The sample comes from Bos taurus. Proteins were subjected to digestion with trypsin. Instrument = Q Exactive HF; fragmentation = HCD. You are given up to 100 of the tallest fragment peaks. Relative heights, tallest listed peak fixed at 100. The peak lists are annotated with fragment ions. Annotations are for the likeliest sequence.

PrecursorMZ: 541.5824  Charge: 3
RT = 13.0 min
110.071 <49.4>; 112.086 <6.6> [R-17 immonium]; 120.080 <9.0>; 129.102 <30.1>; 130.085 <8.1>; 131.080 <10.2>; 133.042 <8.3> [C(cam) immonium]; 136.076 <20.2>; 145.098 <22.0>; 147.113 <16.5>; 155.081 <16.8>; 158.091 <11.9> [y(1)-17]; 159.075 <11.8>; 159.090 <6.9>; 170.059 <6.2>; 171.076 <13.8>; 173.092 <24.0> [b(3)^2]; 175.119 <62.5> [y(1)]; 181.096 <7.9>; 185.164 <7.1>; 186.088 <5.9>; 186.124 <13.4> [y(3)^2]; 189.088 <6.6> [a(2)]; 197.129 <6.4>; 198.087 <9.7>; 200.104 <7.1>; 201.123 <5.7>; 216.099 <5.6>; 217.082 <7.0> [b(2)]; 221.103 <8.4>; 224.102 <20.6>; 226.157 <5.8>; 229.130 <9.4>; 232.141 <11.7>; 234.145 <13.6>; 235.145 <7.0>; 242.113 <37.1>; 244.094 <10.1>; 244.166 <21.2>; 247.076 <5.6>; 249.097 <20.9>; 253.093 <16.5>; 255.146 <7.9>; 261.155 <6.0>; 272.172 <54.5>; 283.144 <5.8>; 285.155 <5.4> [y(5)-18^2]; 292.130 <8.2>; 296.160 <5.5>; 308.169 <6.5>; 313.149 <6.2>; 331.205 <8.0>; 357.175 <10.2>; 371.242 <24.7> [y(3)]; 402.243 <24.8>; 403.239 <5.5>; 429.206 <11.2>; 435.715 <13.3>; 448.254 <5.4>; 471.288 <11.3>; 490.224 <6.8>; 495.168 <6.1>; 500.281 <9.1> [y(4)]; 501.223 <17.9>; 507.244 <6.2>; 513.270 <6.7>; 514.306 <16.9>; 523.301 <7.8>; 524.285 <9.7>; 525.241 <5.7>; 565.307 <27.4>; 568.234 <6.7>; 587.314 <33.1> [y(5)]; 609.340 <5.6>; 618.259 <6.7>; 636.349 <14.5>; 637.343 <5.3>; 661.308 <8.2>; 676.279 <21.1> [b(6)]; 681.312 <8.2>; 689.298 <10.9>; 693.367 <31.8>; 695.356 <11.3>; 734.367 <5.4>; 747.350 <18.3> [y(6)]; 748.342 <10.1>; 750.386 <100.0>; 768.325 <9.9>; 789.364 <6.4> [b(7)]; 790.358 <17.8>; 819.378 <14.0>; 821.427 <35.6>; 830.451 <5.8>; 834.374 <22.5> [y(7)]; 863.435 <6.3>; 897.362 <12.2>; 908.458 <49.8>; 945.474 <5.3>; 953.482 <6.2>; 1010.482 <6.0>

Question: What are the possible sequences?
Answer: TDKDSEISC[+57.0215]SEPVR
Conf.: 0.98
Close rivals: -

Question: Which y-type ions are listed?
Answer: y1, y3, y4, y5, y6 and y7.

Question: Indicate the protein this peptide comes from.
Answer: Epithelial cell adhesion molecule (EPCAM, Q3T0L5), residues 127 to 140.

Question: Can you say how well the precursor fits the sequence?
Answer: With a calculated m/z of 541.5824, the error comes to 0.0 ppm.

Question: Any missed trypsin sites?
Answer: 1, namely after K3.